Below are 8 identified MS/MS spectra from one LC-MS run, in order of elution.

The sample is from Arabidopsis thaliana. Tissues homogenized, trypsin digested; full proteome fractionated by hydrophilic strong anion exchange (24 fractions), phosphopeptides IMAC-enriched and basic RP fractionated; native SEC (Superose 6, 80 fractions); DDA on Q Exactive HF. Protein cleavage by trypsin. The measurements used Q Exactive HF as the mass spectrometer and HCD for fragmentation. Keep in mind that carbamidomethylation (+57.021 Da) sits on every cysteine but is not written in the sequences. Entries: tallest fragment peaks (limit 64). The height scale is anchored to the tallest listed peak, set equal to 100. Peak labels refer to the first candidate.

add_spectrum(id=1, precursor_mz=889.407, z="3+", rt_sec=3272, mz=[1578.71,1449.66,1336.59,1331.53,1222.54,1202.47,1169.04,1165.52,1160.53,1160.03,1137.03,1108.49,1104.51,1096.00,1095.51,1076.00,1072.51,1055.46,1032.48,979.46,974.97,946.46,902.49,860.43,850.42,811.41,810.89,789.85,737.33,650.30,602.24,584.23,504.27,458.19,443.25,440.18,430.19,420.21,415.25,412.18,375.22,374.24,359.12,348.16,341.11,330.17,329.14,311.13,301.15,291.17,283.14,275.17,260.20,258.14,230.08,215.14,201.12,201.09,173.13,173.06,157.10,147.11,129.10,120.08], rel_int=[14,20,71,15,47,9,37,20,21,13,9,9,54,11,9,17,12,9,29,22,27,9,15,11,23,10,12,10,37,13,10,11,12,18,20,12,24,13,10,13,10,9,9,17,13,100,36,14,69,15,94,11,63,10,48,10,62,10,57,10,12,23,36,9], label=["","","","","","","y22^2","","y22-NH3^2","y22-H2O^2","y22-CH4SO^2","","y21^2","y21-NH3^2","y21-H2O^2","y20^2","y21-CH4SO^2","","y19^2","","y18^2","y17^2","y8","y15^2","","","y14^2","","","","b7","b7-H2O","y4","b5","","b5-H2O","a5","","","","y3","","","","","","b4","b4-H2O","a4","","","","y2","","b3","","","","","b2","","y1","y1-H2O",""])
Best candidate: GDGVEGSN[+0.9840]GGDVSM[+15.9949]ENLQGNKVEDLK with an M+1 precursor
Confidence: fairly confident, 90%
Share of listed intensity explained: 45% | Precursor neutral mass: 2665.199 Da (M+1 peak) | Order taken from the database: G1-D2, G10-D11, S13-Q18, G19-V22

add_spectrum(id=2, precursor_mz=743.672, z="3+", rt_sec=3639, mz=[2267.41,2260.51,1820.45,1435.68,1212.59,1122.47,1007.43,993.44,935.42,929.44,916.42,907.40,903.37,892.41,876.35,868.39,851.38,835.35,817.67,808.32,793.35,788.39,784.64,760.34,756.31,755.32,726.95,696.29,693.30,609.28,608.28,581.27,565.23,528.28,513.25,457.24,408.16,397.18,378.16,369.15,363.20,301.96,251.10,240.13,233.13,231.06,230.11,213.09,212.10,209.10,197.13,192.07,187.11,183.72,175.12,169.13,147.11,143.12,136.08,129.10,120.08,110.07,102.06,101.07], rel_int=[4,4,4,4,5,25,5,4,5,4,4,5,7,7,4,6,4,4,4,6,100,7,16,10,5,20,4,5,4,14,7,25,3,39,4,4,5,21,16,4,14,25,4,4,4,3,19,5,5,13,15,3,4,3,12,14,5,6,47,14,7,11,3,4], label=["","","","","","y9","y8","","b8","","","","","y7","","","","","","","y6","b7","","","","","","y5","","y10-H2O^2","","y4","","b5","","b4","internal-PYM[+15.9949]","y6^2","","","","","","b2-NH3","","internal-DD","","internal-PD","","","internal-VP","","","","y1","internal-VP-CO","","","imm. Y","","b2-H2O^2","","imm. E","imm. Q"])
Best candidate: KQEAAPYM[+15.9949]GIDDVPDYNER with an M+2 precursor
Confidence: confident, 99%
Share of listed intensity explained: 56% | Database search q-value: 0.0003 | Precursor neutral mass: 2227.994 Da (M+2 peak) | Order taken from the database: K1-A4, P6-Y7, G9-I10, Y16-E18

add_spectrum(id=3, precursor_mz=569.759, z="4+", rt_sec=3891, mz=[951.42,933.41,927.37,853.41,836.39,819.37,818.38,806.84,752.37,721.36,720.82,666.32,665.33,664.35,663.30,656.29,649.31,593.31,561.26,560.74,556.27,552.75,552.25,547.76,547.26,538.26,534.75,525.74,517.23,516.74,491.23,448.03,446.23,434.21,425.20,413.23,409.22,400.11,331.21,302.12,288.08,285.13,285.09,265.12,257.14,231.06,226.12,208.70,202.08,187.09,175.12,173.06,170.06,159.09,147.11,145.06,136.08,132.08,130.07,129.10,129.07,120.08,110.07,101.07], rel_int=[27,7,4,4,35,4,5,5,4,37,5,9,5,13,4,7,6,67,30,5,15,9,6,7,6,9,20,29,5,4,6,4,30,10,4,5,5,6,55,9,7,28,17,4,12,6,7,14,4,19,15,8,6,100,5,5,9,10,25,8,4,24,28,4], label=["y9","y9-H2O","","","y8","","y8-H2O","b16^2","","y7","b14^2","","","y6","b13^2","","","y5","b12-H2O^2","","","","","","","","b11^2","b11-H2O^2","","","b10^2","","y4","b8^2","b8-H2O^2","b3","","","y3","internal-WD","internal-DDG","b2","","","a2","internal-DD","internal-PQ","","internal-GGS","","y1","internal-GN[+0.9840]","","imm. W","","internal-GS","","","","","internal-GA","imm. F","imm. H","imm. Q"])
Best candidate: HFKPQGGN[+0.9840]GGSAWDDGAFDGVR
Confidence: fairly confident, 90%
Share of listed intensity explained: 73% | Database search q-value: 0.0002 | Precursor neutral mass: 2275.007 Da | Order taken from the database: H1-F2, P4-N8, A12-W13, G20-V21

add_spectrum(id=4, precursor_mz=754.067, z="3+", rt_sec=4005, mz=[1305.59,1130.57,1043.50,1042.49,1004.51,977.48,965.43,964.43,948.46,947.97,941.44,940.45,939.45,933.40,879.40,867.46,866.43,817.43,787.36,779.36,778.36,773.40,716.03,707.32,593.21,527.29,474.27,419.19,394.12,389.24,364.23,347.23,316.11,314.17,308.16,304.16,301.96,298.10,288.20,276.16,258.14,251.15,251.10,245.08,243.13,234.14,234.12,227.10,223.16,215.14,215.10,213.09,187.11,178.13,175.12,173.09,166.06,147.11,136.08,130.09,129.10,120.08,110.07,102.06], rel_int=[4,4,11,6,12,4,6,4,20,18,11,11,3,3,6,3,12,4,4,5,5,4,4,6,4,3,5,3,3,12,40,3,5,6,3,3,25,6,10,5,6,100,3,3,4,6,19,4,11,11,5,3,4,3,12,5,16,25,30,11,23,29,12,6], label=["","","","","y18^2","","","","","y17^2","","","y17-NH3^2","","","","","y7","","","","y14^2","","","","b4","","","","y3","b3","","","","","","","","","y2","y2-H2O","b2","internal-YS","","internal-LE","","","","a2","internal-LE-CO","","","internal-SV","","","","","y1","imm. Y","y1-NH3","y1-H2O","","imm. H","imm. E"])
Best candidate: LHIYSVSGDNNLKEEAVLEK with an M+2 precursor
Confidence: fairly confident, 90%
Share of listed intensity explained: 53% | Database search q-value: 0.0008 | Precursor neutral mass: 2259.179 Da (M+2 peak) | Order taken from the database: L1-H2, S5-V6, S7-K13, E14-V17

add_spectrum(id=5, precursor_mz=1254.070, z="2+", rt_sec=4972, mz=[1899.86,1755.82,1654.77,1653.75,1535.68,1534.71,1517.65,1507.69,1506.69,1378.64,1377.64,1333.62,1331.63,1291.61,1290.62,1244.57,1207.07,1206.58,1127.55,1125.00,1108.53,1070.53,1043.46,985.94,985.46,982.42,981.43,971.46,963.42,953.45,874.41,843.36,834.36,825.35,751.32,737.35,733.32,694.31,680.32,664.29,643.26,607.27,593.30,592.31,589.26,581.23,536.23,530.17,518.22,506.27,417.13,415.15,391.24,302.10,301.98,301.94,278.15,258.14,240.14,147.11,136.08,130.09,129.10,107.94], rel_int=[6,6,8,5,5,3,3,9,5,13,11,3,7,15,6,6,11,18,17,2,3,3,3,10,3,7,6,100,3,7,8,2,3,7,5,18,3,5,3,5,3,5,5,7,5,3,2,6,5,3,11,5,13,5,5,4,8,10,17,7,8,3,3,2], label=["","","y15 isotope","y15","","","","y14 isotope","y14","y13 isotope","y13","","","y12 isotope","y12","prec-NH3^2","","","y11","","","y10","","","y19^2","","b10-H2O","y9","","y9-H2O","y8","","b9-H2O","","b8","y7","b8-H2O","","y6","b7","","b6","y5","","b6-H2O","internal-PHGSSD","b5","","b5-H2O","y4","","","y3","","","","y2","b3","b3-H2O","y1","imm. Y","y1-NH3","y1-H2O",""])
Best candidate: GSIYDAGSTFESYGVPHGSSDLMK with an M+2 precursor
Confidence: confident, 99%
Share of listed intensity explained: 70% | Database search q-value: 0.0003 | Source protein: Tyrosine-protein phosphatase RLPH2 (RLPH2, Q9SR62) | Species: Arabidopsis thaliana | Precursor neutral mass: 2506.125 Da (M+2 peak) | Order taken from the database: G1-I3, Y4-D5

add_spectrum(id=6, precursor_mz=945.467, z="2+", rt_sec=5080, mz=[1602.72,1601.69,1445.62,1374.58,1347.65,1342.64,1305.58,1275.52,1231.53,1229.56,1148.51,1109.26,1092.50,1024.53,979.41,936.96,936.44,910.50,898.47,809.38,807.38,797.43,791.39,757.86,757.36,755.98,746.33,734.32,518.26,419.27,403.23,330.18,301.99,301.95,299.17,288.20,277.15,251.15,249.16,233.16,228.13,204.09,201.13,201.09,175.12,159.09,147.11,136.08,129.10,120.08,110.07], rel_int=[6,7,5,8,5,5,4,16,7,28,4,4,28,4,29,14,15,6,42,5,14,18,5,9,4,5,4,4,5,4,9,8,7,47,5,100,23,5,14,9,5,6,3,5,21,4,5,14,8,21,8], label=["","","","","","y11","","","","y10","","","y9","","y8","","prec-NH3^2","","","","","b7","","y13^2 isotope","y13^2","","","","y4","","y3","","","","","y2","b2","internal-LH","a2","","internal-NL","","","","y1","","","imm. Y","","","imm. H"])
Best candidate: LYVGNLHINMSEDDLR with an M+1 precursor
Confidence: confident, 99%
Share of listed intensity explained: 53% | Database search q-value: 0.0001 | Precursor neutral mass: 1888.919 Da (M+1 peak) | Order taken from the database: L1-Y2, G4-N5, N9-E12

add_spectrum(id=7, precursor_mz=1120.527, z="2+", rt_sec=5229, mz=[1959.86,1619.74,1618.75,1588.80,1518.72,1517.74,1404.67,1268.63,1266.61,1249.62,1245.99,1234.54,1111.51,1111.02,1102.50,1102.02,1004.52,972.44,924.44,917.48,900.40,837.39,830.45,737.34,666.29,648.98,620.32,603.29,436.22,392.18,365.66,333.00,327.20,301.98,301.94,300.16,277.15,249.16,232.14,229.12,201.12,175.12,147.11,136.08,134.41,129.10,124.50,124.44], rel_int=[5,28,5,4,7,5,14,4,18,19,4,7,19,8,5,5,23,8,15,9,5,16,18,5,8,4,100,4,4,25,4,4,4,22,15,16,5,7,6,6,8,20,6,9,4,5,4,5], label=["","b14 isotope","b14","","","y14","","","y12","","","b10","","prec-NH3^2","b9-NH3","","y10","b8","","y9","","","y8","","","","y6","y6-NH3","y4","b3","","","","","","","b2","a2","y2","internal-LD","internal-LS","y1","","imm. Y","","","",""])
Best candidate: YLDLSENHFDSSPIPSGFGR with an M+2 precursor
Confidence: confident, 99%
Share of listed intensity explained: 60% | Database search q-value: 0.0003 | Precursor neutral mass: 2239.039 Da (M+2 peak) | Order taken from the database: Y1-L2, L4-E6, N7-H8, F9-D10, P13-I14, P15-S16, G17-F18

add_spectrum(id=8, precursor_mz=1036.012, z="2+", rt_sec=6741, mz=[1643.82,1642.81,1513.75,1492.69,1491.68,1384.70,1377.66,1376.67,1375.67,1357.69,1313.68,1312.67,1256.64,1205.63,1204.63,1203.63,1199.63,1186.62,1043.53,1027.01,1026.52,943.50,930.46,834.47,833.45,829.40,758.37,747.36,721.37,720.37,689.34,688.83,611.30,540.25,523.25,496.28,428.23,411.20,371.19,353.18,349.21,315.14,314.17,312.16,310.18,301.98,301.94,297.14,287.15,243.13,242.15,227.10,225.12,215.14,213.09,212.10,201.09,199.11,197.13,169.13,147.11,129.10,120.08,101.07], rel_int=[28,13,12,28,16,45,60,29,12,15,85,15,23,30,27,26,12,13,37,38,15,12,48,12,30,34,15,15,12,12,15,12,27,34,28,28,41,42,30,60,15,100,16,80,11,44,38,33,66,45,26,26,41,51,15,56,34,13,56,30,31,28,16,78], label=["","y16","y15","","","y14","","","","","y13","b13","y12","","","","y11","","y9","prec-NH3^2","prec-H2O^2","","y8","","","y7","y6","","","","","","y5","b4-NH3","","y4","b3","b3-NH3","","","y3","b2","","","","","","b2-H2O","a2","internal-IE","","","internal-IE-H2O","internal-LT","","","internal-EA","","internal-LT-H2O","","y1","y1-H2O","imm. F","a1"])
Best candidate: QWIEEAGGGVLTAFDFTTK with an M+1 precursor
Confidence: confident, 99%
Share of listed intensity explained: 57% | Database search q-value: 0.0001 | Precursor neutral mass: 2070.009 Da (M+1 peak) | Order taken from the database: Q1-W2, G9-V10